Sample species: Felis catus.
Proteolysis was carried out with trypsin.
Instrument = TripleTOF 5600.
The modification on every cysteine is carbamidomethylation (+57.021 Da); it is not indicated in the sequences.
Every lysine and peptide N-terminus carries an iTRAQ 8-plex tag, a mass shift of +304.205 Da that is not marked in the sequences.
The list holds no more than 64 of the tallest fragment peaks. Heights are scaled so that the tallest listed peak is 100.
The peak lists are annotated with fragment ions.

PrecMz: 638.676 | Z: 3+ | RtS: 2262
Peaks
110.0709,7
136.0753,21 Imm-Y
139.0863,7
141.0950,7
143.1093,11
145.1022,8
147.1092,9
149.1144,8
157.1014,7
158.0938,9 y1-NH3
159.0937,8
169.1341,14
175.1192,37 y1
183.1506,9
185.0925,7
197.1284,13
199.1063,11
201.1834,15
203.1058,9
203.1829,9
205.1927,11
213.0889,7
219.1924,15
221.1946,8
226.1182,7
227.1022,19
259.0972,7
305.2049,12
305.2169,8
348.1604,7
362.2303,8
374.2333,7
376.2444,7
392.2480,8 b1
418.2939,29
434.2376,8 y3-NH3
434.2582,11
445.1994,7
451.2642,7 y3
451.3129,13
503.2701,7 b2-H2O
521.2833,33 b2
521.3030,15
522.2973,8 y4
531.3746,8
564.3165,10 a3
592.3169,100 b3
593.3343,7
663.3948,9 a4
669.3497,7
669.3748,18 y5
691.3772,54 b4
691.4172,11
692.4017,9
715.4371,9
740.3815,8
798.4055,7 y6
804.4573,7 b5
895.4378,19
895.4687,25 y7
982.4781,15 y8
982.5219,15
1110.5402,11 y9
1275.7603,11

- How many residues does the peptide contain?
  14 amino acid residues.

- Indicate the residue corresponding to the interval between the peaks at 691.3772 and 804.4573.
  The observed gap, 113.0801, agrees with the residue mass of leucine or isoleucine (L/I), 113.0841.

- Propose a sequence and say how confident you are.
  {"SEAVLQSPEFAIYR": 0.99}

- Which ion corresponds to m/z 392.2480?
  The signal at m/z 392.2480 is annotated b1: the first residue (S), charge 1+.

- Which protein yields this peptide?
  Dystrophin (DMD, A0ABI7Z5W7), residues 737 to 750.

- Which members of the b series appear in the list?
  b1, b2, b3, b4 and b5.